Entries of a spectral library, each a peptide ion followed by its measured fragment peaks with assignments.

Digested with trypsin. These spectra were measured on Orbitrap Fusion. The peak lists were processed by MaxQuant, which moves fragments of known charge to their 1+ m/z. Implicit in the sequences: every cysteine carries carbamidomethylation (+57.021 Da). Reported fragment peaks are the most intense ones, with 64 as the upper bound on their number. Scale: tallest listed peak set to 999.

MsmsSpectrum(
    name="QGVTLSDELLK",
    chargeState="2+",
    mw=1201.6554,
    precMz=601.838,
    ms2=[(101.071,176,"a1"),(120.081,454),(129.102,460,"y1-18"),(130.086,254,"y1-17"),(136.076,141),(140.082,59),(141.066,95),(147.113,487,"y1"),(158.093,102,"a2"),(168.077,351,"b2-18"),(169.062,130,"b2-17"),(172.108,77),(173.129,75,"int(VT-28)"),(177.103,628),(183.114,53,"int(VT-18)"),(186.088,347,"b2"),(187.145,276,"int(TL-28)"),(197.129,75,"int(TL-18)"),(201.123,93,"int(VT)"),(205.096,216),(214.119,76),(215.140,97,"int(TL)"),(240.134,210),(242.185,57,"y2-18"),(243.133,67,"int(EL)"),(244.164,260),(257.160,52,"a3"),(260.197,263,"y2"),(262.119,61),(267.146,125,"b3-18"),(268.129,345,"b3-17"),(285.156,301,"b3"),(319.139,105),(332.109,139,"int(SDE)"),(341.220,195),(345.214,130),(351.167,485),(358.164,74,"int(DEL)"),(368.190,51,"b4-18"),(369.177,429,"b4-17"),(373.189,79),(373.282,134,"y3"),(389.185,75),(390.213,166),(418.208,46),(445.195,234,"int(LSDE)"),(464.248,79),(502.322,102,"y4"),(530.287,56),(558.279,56),(617.351,75,"y5"),(641.309,65),(683.334,100,"b7-18"),(687.399,171),(704.381,999,"y6"),(786.475,265),(812.376,266,"b8-18"),(817.467,396,"y7"),(918.515,619,"y8"),(925.463,217,"b9-18"),(999.584,168),(1017.577,159,"y9"),(1074.596,66,"y10"),(1184.652,596)]
)
Reliability: very strong, 99%

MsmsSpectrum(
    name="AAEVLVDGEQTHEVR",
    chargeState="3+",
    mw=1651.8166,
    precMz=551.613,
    ms2=[(101.071,169,"Imm-Q"),(102.055,126,"Imm-E"),(110.071,57,"Imm-H"),(115.022,60),(115.087,328,"a2"),(120.081,269),(129.066,220),(129.102,668),(130.086,94),(133.043,119),(136.076,494),(141.102,123),(142.134,73),(143.081,424,"b2"),(147.113,229),(149.044,58),(158.092,70,"y1-17"),(160.042,151),(169.097,95),(171.076,139),(175.119,345,"y1"),(176.020,90),(178.053,999),(180.050,102),(183.113,127),(185.165,336),(189.087,523),(201.124,241),(210.025,316),(212.042,66),(213.161,189),(217.082,496),(220.813,211),(229.118,165),(239.095,96),(262.057,204),(272.126,271,"b3"),(274.187,119,"y2"),(275.210,110),(288.204,80),(294.029,157),(298.116,66),(332.108,426),(371.194,83,"b4"),(403.229,118,"y3"),(420.209,204),(488.243,69),(514.295,314),(519.278,162),(535.745,131,"y9^2+"),(585.333,223),(585.787,77),(588.367,90),(632.360,86),(641.336,59,"y5"),(659.411,331),(682.387,565),(764.393,200),(772.494,79),(887.521,383),(955.456,141,"y8"),(955.466,87),(1031.541,62),(1070.478,246,"y9")]
)
Reliability: very strong, 99%